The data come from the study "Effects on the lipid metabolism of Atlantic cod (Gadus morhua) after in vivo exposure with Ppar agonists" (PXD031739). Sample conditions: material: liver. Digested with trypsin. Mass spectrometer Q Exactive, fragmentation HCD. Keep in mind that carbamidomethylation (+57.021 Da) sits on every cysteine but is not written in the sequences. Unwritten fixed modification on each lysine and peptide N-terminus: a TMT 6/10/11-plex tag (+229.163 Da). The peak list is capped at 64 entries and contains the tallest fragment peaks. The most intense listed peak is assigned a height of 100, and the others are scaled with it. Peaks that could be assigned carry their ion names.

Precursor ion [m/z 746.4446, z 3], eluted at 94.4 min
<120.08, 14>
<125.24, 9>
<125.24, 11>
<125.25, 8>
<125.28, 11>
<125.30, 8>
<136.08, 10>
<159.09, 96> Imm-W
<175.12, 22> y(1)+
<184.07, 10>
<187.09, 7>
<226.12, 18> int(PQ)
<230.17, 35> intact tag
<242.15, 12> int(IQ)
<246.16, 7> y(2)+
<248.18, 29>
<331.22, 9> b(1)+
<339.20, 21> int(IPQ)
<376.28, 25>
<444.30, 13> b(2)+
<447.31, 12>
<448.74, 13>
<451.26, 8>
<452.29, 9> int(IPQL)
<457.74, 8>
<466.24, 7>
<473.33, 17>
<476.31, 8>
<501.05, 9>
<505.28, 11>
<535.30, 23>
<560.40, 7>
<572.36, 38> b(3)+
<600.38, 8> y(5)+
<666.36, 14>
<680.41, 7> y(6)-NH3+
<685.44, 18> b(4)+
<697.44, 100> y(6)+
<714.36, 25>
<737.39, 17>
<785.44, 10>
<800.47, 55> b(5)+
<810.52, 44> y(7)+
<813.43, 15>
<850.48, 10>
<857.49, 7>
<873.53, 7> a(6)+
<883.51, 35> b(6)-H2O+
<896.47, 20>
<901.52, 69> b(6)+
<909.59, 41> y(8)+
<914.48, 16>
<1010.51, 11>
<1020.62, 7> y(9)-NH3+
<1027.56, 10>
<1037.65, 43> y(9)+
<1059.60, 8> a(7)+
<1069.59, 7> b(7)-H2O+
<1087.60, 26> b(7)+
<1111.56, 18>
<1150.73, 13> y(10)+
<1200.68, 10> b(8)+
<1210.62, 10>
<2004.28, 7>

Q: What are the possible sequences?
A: TIQIDTWLQVIPQLIAR
Est. probability: 99%
Likely interfering peptide: DGPSAGVTIVTCLASLFSGR (3+), giving y(4)+ 466.24, y(6)+ 666.36, b(6)+ 714.36, y(7)+ 737.39, b(7)+ 813.43, y(8)+ 850.48, b(8)+ 914.48, y(9)+ 1010.51, b(9)+ 1027.56, y(10)+ 1111.56, y(11)+ 1210.62